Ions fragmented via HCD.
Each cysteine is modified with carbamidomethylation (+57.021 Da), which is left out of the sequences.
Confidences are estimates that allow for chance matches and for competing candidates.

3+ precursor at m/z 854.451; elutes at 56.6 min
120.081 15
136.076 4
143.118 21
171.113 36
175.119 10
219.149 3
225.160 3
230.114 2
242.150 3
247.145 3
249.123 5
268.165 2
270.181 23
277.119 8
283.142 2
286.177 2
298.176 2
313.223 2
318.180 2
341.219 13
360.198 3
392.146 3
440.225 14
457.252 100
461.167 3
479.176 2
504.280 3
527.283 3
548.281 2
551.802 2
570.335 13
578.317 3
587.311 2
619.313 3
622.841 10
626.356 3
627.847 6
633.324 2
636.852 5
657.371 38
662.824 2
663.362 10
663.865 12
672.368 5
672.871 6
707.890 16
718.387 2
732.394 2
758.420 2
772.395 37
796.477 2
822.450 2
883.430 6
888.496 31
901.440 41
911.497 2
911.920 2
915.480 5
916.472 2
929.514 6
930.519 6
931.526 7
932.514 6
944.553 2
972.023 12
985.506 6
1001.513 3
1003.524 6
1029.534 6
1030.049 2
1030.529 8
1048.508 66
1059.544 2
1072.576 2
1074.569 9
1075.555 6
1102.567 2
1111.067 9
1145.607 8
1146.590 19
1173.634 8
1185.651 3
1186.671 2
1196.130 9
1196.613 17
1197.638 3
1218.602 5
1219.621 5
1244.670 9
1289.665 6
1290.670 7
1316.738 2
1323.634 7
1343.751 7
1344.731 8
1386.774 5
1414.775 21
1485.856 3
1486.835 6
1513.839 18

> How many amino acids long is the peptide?
Residue count: 24.

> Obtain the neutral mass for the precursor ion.
2560.331 Da. Working: subtract the proton mass 1.00728 from the m/z, then multiply by 3.

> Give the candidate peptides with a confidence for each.
  AVVAYDLRPSLSAAVFEDSLPGQR	confident

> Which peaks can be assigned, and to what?
120.081 → immonium F
136.076 → immonium Y
143.118 → a2
171.113 → b2
175.119 → y1
219.149 → int VF-28
230.114 → int SAA
242.150 → int AAV
247.145 → int VF
249.123 → int FE-28
268.165 → int LPG
270.181 → b3
277.119 → int FE
283.142 → int PGQ
298.176 → int PSL
313.223 → a4
318.180 → int AVF
341.219 → b4
360.198 → y3
392.146 → int FED
440.225 → y4-17
457.252 → y4
479.176 → int FEDS
504.280 → b5
527.283 → int PSLSAA
548.281 → int YDLR
570.335 → y5
619.313 → b6
627.847 → b12-18^2+
636.852 → b12^2+
657.371 → y6
663.362 → b13-18^2+
663.865 → b13-17^2+
672.368 → b13^2+
672.871 → b13^2+ isotope
707.890 → b14^2+
732.394 → b7
772.395 → y7
822.450 → b16-17^2+
883.430 → y8-18
888.496 → b8
901.440 → y8
915.480 → y17^2+
972.023 → y18^2+
1029.534 → y19^2+
1048.508 → y9
1072.576 → b10
1102.567 → y20-17^2+
1111.067 → y20^2+
1146.590 → y21^2+
1185.651 → b11
1196.130 → y22^2+
1218.602 → y11
1289.665 → y12
1290.670 → y12 isotope
1386.774 → a14
1414.775 → b14
1513.839 → b15